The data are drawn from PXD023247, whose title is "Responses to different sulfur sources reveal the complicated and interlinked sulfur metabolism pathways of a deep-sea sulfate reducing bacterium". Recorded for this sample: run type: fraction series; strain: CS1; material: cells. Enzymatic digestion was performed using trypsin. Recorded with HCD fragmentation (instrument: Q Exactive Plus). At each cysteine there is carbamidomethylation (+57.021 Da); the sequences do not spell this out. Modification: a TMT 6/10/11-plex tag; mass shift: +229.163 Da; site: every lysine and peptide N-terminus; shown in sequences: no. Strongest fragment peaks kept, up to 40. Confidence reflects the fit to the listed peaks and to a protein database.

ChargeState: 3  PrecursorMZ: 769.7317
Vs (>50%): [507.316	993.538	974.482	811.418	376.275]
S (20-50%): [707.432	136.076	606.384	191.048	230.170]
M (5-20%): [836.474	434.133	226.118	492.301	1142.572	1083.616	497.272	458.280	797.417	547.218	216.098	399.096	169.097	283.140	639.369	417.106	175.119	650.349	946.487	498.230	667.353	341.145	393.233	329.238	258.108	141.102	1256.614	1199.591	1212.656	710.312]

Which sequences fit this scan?
YVFGDYPAGGSQETVMK (99%)

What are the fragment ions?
{"376.275": "y1", "507.316": "y2", "606.384": "y3", "707.432": "y4", "836.474": "y5", "667.353": "y11^2", "393.233": "b1", "492.301": "b2", "639.369": "b3", "811.418": "b5", "974.482": "b6", "1142.572": "b8", "1199.591": "b9", "1256.614": "b10", "946.487": "a6", "141.102": "internal-PA-CO", "169.097": "internal-PA", "216.098": "internal-SQ", "226.118": "internal-PAG", "258.108": "internal-QE", "283.140": "internal-PAGG", "498.230": "internal-PAGGSQ", "136.076": "imm. Y", "230.170": "intact tag"}

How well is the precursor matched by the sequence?
The deviation from the calculated m/z of 769.7292 is +3.2 ppm.

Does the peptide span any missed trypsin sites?
None were missed.